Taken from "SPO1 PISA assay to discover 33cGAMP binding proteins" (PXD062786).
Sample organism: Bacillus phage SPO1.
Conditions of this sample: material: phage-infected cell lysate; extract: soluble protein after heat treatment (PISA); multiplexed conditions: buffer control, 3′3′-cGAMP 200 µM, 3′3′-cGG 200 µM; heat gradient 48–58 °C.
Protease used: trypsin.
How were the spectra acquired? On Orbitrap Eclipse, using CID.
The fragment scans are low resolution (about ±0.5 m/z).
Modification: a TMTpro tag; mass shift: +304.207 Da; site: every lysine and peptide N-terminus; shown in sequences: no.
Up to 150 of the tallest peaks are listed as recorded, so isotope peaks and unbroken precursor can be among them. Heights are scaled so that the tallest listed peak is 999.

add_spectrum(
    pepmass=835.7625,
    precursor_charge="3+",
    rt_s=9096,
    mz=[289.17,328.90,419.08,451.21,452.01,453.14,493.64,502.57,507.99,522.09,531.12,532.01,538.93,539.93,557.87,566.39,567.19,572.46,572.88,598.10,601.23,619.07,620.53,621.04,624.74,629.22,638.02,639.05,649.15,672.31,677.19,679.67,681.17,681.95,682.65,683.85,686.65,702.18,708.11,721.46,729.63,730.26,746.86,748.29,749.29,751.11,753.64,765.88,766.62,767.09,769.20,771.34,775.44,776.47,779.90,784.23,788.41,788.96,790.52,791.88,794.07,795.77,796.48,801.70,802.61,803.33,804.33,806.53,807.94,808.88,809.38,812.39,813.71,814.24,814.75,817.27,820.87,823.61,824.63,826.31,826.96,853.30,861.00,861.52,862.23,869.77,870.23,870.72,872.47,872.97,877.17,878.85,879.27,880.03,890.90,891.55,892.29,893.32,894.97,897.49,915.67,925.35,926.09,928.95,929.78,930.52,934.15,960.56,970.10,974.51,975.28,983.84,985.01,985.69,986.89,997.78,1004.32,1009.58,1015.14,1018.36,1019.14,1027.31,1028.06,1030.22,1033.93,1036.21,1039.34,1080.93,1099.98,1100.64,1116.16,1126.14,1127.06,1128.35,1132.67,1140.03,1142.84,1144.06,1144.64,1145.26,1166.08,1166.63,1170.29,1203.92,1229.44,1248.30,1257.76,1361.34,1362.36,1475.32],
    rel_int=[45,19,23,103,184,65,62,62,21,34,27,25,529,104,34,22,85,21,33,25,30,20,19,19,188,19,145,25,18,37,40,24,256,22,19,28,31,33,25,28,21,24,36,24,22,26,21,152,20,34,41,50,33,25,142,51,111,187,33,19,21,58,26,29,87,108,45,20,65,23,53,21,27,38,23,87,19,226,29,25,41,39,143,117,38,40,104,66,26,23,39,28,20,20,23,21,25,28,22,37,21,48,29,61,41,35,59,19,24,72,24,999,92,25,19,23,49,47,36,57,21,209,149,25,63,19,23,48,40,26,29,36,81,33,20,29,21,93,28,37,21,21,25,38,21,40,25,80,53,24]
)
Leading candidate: LISEGSLEDINTYQVSYNR (prob. 99%)
Mods: only the fixed ones; Theoretical neutral mass: 2504.2719 Da; Share of listed intensity explained: 41%; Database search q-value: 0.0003; Measured neutral mass: 2504.266 Da; Stretches of unproven order: L1-I2, S3-L7, Y17-R19
Peak identities: [(983.84, "b15²⁺"), (538.93, "y4"), (681.17, "b10²⁺"), (1027.31, "b16²⁺"), (624.74, "b9²⁺"), (788.96, "b12²⁺"), (452.01, "y3"), (638.02, "y5"), (779.90, "b12-H2O²⁺"), (861.52, "b13-H2O²⁺"), (539.93, "y4 isotope"), (870.23, "b13²⁺"), (1144.06, "y9"), (567.19, "b8²⁺"), (453.14, "y3 isotope"), (1004.32, "b7"), (531.12, "b2"), (1030.22, "y8"), (639.05, "y5 isotope")]